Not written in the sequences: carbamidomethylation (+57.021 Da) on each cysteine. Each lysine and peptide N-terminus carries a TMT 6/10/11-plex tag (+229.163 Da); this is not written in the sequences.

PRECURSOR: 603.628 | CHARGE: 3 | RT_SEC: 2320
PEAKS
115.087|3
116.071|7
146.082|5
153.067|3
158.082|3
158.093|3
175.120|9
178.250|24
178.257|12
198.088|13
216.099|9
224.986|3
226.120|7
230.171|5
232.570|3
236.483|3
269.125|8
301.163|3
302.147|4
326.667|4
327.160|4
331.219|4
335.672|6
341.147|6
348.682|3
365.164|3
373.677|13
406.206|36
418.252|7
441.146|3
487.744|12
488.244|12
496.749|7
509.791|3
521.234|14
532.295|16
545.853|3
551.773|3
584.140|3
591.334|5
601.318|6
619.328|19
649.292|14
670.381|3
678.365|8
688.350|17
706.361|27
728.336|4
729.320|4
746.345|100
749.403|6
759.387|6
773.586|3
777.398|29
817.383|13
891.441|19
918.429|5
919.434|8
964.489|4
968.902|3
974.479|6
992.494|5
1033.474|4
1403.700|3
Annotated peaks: 158.093 y_1-NH3, 175.120 y_1, 198.088 int. NT-H2O, 216.099 int. NT, 226.120 int. PQ, 230.171 whole tag, 301.163 y_3-H2O, 302.147 y_3-NH3, 331.219 b_1, 341.147 int. PQD, 365.164 y_7-NH3^2+, 373.677 y_7^2+, 406.206 y_4, 418.252 b_2, 521.234 y_5, 532.295 b_3, 591.334 a_4, 601.318 b_4-H2O, 619.328 b_4, 649.292 y_6, 678.365 a_5, 688.350 b_5-H2O, 706.361 b_5, 728.336 y_7-H2O, 729.320 y_7-NH3, 746.345 y_7, 749.403 a_6, 759.387 b_6-H2O, 777.398 b_6, 817.383 y_8, 891.441 b_7, 918.429 y_9, 964.489 a_8, 974.479 b_8-H2O, 992.494 b_8
Best candidate: TSNSSANTAPQDSGSR
Est. probability: 0.99
Mods: only the fixed ones; Backbone bonds with an ion: 13 of 15; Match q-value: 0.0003; Source protein: DUF4349 domain-containing protein (Dhaf_2837, B8FXE2); Position in protein: 123-138; Organism: Desulfitobacterium hafniense; Neutral mass: 1807.862 Da; Termini: one end was not made by the enzyme

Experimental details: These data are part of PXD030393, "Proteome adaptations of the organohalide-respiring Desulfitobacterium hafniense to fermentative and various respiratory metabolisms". The material is from Desulfitobacterium hafniense DCB-2. Conditions of this sample: strain: DCB-2; material: cells; extract: OFF-Gel peptide fraction; fraction: 07. Cleaved with trypsin. Data were collected with HCD fragmentation on Orbitrap Fusion Lumos.